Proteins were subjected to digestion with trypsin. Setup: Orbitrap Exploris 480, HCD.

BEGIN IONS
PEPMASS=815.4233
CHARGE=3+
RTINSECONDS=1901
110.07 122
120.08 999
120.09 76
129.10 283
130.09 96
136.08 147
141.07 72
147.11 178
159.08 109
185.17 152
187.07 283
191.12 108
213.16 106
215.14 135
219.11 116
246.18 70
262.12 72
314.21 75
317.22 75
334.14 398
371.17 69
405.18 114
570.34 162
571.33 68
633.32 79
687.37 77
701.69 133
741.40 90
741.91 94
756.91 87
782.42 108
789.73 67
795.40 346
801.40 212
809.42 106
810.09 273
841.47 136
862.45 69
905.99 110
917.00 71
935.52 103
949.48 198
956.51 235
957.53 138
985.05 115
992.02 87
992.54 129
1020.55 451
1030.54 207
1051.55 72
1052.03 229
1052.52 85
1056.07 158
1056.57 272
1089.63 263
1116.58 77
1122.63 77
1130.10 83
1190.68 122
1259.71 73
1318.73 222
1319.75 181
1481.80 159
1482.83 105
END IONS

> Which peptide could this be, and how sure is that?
{"GEFAGATESLYGATPDKTLAFAVK": "99%"}

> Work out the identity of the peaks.
147.11 (y1 +K), 246.18 (y2 +V), 317.22 (y3 +A), 1089.63 (y10), 1190.68 (y11 +T), 1318.73 (y13 +GA), 1481.80 (y14 +Y), 741.40 (y14++), 841.47 (y16++ +SL), 905.99 (y17++ +E), 956.51 (y18++ +T), 992.02 (y19++ +A), 1020.55 (y20++ +G), 1056.07 (y21++ +A), 187.07 (b2 +GE), 334.14 (b3 +F), 405.18 (b4 +A), 129.10 (y1-H2O), 130.09 (y1-NH3), 159.08 (a2), 809.42 (parent-H2O+++), 191.12 (FA-CO internal), 215.14 (TL internal), 219.11 (FA internal), 120.08 (immonium F), 136.08 (immonium Y), 741.91 (y14++ isotope), 1056.57 (y21++ isotope)

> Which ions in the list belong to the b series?
b2, b3 and b4.